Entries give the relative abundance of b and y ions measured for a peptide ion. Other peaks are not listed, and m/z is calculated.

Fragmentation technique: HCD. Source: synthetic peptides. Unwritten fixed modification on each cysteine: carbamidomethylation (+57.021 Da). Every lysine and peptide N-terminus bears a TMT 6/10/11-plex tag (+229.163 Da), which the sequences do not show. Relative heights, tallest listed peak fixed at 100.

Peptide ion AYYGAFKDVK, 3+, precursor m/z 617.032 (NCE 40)
301.207 | 83.98 = b1
376.276 | 52.00 = y1
464.271 | 56.01 = b2
474.318 | 8.00 = y4++
475.344 | 100.00 = y2
547.852 | 10.00 = y5++
583.371 | 8.00 = y6++
590.371 | 32.01 = y3
611.882 | 20.00 = y7++
627.334 | 25.00 = b3
630.363 | 6.00 = b7++
684.355 | 29.00 = b4
687.877 | 48.00 = b8++
693.413 | 24.00 = y8++
737.411 | 6.00 = b9++
755.393 | 29.00 = b5
774.945 | 20.00 = y9++
902.461 | 15.00 = b6
947.629 | 6.00 = y4
1094.697 | 5.00 = y5
1165.734 | 2.00 = y6
1222.756 | 7.00 = y7
1374.746 | 2.00 = b8
1385.819 | 2.00 = y8

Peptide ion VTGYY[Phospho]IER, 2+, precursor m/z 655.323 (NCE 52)
175.119 | 100.00 = y1
304.162 | 13.00 = y2
329.239 | 37.99 = b1
417.246 | 7.00 = y3
430.286 | 21.00 = b2
487.308 | 62.99 = b3
650.371 | 38.99 = b4
880.360 | 3.00 = y6
893.401 | 4.00 = b5
981.408 | 4.00 = y7

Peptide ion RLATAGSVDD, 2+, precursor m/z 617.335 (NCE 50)
134.045 | 68.99 = y1
249.072 | 50.00 = y2
371.742 | 34.01 = b5++
386.271 | 100.00 = b1
400.253 | 50.98 = b6++
443.769 | 10.00 = b7++
499.355 | 12.00 = b2
570.393 | 14.00 = b3
671.440 | 24.00 = b4
742.477 | 21.00 = b5
799.499 | 42.99 = b6
886.531 | 12.00 = b7

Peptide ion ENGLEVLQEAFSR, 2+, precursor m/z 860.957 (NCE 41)
175.119 | 40.99 = y1
262.151 | 11.00 = y2
359.213 | 38.99 = b1
369.182 | 3.00 = y6++
409.219 | 10.00 = y3
473.256 | 20.00 = b2
480.257 | 48.00 = y4
530.277 | 34.01 = b3
609.299 | 11.00 = y5
643.361 | 33.01 = b4
737.358 | 10.00 = y6
772.404 | 100.00 = b5
850.442 | 13.00 = y7
871.472 | 60.01 = b6
949.510 | 20.00 = y8
984.556 | 24.00 = b7
1078.553 | 10.00 = y9
1112.615 | 8.00 = b8
1191.637 | 4.00 = y10
1241.657 | 6.00 = b9
1248.658 | 11.00 = y11
1312.695 | 2.00 = b10
1362.701 | 15.00 = y12

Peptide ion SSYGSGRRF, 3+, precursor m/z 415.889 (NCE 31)
166.086 | 2.00 = y1
268.159 | 3.00 = y4++
311.675 | 2.00 = y5++
317.202 | 12.00 = b1
322.187 | 5.00 = y2
340.185 | 2.00 = y6++
404.234 | 100.00 = b2
421.717 | 4.00 = y7++
462.740 | 9.00 = b7++
465.233 | 7.00 = y8++
567.298 | 17.00 = b3
622.342 | 1.00 = y5
624.319 | 23.00 = b4
679.363 | 3.00 = y6
711.351 | 2.00 = b5
842.427 | 1.00 = y7

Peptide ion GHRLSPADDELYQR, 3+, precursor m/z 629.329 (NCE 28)
175.119 | 36.01 = y1
290.679 | 14.00 = b3++
303.178 | 6.00 = y2
390.738 | 13.00 = b5++
466.241 | 6.00 = y3
532.296 | 100.00 = b8++
553.759 | 18.99 = y9++
589.809 | 81.01 = b9++
654.331 | 46.00 = b10++
708.367 | 31.01 = y5
710.873 | 38.99 = b11++
792.404 | 22.00 = b12++
823.394 | 32.01 = y6
856.434 | 18.01 = b13++
938.421 | 6.00 = y7
1106.511 | 9.00 = y9

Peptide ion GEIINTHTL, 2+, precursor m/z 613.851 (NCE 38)
132.102 | 4.00 = y1
233.150 | 13.00 = y2
287.192 | 3.00 = b1
370.208 | 16.00 = y3
416.234 | 36.01 = b2
471.256 | 3.00 = y4
497.780 | 17.00 = b7++
529.318 | 85.99 = b3
548.303 | 37.01 = b8++
585.299 | 2.00 = y5
642.402 | 68.02 = b4
756.445 | 100.00 = b5
811.467 | 2.00 = y7
857.493 | 81.98 = b6

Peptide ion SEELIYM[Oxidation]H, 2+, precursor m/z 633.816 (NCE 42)
156.077 | 52.98 = y1
303.112 | 4.00 = y2
317.202 | 4.00 = b1
446.245 | 15.00 = b2
575.287 | 95.02 = b3
688.371 | 100.00 = b4
801.456 | 43.99 = b5
964.519 | 8.00 = b6

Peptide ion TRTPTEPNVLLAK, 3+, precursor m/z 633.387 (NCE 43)
244.163 | 5.00 = b2++
294.687 | 3.00 = b3++
331.218 | 3.00 = b1
376.276 | 60.99 = y1
393.737 | 7.00 = b5++
447.313 | 95.02 = y2
458.258 | 34.01 = b6++
487.319 | 6.00 = b2
506.785 | 27.00 = b7++
560.397 | 75.00 = y3
563.806 | 100.00 = b8++
588.367 | 3.00 = b3
613.341 | 25.00 = b9++
669.883 | 9.00 = b10++
673.481 | 36.01 = y4
726.425 | 2.00 = b11++
772.549 | 7.00 = y5
786.467 | 3.00 = b5
886.592 | 3.00 = y6
915.510 | 13.00 = b6
983.645 | 4.00 = y7
1126.605 | 16.00 = b8
1225.674 | 2.00 = b9

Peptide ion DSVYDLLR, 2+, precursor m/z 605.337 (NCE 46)
175.119 | 100.00 = y1
288.203 | 9.00 = y2
345.197 | 35.01 = b1
401.287 | 60.99 = y3
432.229 | 46.00 = b2
516.314 | 5.00 = y4
531.298 | 52.98 = b3
679.377 | 5.00 = y5
694.361 | 16.00 = b4
778.446 | 3.00 = y6
809.388 | 98.00 = b5
865.478 | 18.99 = y7
922.472 | 3.00 = b6

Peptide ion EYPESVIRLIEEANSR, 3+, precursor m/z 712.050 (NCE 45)
175.119 | 64.01 = y1
262.151 | 14.00 = y2
359.213 | 85.99 = b1
376.194 | 8.00 = y3
409.704 | 2.00 = y7++
447.231 | 42.99 = y4
522.276 | 100.00 = b2
544.296 | 3.00 = y9++
576.274 | 34.01 = y5
600.838 | 4.00 = y10++
602.332 | 15.00 = b8++
619.329 | 5.00 = b3
650.373 | 4.00 = y11++
658.874 | 4.00 = b9++
693.889 | 12.00 = y12++
705.316 | 28.00 = y6
715.416 | 6.00 = b10++
748.371 | 43.99 = b4
758.410 | 3.00 = y13++
779.938 | 14.00 = b11++
806.936 | 10.00 = y14++
818.400 | 37.99 = y7
835.404 | 52.98 = b5
844.459 | 12.00 = b12++
879.977 | 3.00 = b13++
888.468 | 15.00 = y15++
931.484 | 39.99 = y8
934.472 | 26.00 = b6
980.515 | 3.00 = b15++
1047.556 | 7.00 = b7
1200.670 | 3.00 = y10

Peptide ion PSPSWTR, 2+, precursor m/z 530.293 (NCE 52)
175.119 | 100.00 = y1
276.167 | 15.00 = y2
414.255 | 66.99 = b2
462.246 | 8.00 = y3
549.278 | 4.00 = y4
598.340 | 31.01 = b4
646.331 | 12.00 = y5

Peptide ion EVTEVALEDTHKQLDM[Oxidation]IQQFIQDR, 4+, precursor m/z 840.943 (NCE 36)
175.119 | 49.49 = y1
290.146 | 9.09 = y2
359.213 | 14.14 = b1
418.204 | 24.24 = y3
458.281 | 14.14 = b2
531.289 | 24.24 = y4
559.329 | 13.13 = b3
604.337 | 36.35 = b12+++
647.023 | 51.51 = b13+++
678.357 | 42.43 = y5
682.365 | 6.06 = y14+++
684.717 | 25.24 = b14+++
688.371 | 100.00 = b4
716.047 | 9.09 = y15+++
723.060 | 79.79 = b15+++
727.372 | 13.13 = b11++
754.390 | 3.03 = y16+++
772.072 | 41.41 = b16+++
787.440 | 66.65 = b5
806.416 | 55.57 = y6
809.766 | 14.14 = b17+++
835.099 | 4.04 = y18+++
852.452 | 14.14 = b18+++
858.477 | 100.00 = b6
858.778 | 5.05 = y19+++
895.139 | 8.08 = b19+++
906.001 | 12.12 = b12++
934.474 | 59.62 = y7
934.815 | 2.02 = y21+++
944.161 | 3.03 = b20+++
954.514 | 17.18 = y13++
968.497 | 3.03 = y22+++
970.030 | 8.08 = b13++
971.561 | 23.23 = b7
1001.520 | 1.01 = y23+++
1023.044 | 9.09 = y14++
1024.542 | 3.03 = b22+++
1026.573 | 5.05 = b14++
1047.558 | 30.30 = y8
1073.568 | 8.08 = y15++
1084.086 | 15.15 = b15++
1100.604 | 16.16 = b8
1131.081 | 10.10 = y16++
1157.604 | 4.04 = b16++
1194.594 | 11.11 = y9
1195.602 | 18.18 = y17++
1214.146 | 2.02 = b17++
1215.631 | 34.35 = b9
1252.144 | 5.05 = y18++
1278.175 | 1.01 = b18++
1287.663 | 5.05 = y19++
1309.620 | 11.11 = y10
1316.678 | 11.11 = b10
1422.705 | 4.04 = y11
1550.763 | 5.05 = y12

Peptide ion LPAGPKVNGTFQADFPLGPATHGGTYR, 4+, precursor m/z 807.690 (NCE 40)
175.119 | 30.00 = y1
277.140 | 2.00 = y5++
338.182 | 2.00 = y2
343.254 | 91.02 = b1
345.670 | 17.00 = y6++
396.193 | 8.00 = y7++
431.712 | 2.00 = y8++
439.230 | 2.00 = y3
440.307 | 3.00 = b2
480.238 | 13.00 = y9++
496.251 | 5.00 = y4
508.749 | 21.00 = y10++
511.344 | 17.00 = b3
511.842 | 40.99 = b6++
553.273 | 48.00 = y5
561.376 | 30.00 = b7++
565.291 | 5.00 = y11++
568.366 | 11.00 = b4
613.817 | 9.00 = y12++
618.397 | 24.00 = b8++
646.908 | 15.00 = b9++
687.352 | 2.00 = y13++
690.332 | 33.01 = y6
697.432 | 43.99 = b10++
770.966 | 31.01 = b11++
791.379 | 27.00 = y7
834.995 | 28.00 = b12++
862.417 | 18.01 = y8
870.514 | 13.00 = b13++
928.028 | 100.00 = b14++
959.469 | 56.01 = y9
1001.562 | 13.00 = b15++
1016.491 | 83.01 = y10
1129.575 | 35.01 = y11
1226.628 | 54.00 = y12
1373.696 | 8.00 = y13
1488.723 | 3.00 = y14